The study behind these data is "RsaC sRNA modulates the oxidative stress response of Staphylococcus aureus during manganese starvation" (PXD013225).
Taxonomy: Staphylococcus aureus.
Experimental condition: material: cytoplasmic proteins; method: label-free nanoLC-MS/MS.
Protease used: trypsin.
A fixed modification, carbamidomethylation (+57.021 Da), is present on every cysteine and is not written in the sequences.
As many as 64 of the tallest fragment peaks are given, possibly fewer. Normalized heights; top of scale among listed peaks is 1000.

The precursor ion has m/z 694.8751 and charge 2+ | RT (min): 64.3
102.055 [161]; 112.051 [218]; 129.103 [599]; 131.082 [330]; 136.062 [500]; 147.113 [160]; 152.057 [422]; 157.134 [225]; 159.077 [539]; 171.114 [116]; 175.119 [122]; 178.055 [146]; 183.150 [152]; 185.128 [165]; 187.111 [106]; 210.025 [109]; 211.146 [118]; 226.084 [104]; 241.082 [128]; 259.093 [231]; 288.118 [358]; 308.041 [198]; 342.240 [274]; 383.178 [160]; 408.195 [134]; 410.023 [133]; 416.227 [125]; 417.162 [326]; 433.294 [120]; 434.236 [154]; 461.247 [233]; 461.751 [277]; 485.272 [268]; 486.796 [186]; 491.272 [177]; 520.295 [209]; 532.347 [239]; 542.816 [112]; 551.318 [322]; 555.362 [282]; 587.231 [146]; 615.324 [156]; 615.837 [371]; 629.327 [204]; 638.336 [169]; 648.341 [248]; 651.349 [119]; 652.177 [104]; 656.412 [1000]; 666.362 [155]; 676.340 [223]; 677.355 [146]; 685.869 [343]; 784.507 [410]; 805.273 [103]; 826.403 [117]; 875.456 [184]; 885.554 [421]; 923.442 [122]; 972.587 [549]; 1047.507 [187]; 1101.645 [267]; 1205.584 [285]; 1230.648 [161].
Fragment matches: y3 (342.240), y5 (555.362), y6 (656.412), y7 (784.507), y8 (885.554), y9 (972.587), y9^2 (486.796), y10^2 (551.318), y11^2 (615.837), b2 (159.077), b3 (288.118), b4 (417.162), b10 (1047.507), b12^2 (629.327), b6-H2O (587.231), a2 (131.082), precursor-H2O^2 (685.869), internal PI-CO (183.150), internal PI (211.146), internal EE-H2O (241.082), internal EE (259.093), imm. E (102.055)
Match: SAEESTKTGRPII
Match confidence: 0.99
Cleavages seen: 9 of 12 | Observed mass: 1387.736 Da | Residues whose order the peaks leave open: S1-A2, G9-R10, P11-I12